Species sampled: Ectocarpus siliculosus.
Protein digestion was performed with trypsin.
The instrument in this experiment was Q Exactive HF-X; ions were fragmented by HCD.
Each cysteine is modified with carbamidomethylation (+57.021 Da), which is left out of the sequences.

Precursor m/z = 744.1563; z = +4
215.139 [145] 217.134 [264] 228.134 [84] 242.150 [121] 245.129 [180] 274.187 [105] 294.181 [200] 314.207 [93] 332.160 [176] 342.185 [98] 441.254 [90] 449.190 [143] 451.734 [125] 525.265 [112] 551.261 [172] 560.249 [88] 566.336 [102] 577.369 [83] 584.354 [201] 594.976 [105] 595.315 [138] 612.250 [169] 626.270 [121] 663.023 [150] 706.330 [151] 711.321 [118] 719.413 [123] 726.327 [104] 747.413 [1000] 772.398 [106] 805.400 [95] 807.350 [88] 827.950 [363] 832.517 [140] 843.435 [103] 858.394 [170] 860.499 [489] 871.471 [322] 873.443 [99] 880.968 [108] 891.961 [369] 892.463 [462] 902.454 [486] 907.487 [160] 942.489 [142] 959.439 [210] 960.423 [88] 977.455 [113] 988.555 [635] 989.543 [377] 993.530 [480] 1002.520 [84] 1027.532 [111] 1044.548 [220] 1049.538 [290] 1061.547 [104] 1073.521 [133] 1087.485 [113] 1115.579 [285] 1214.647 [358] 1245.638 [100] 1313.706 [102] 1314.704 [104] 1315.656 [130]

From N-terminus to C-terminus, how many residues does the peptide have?
Residues: 26.

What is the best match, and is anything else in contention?
VRNLTYLQPFSPMLVVAHTNDVALFK [high]

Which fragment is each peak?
{"int LT": 215.139, "int PF-CO": 217.134, "int NL": 228.134, "int LQ": 242.150, "int PF": 245.129, "y2": 294.181, "int PFS": 332.160, "int PML": 342.185, "int PMLV": 441.254, "int PFSPM": 560.249, "b5-H2O": 566.336, "y5": 577.369, "b5": 584.354, "a6": 719.413, "b6": 747.413, "y15++": 827.950, "b7": 860.499, "y16++": 871.471, "y8": 907.487, "b8": 988.555, "y18++": 993.530, "y9-NH3": 1027.532, "y9": 1044.548, "y10": 1115.579, "y11": 1214.647, "y12": 1313.706, "y12 isotope": 1314.704}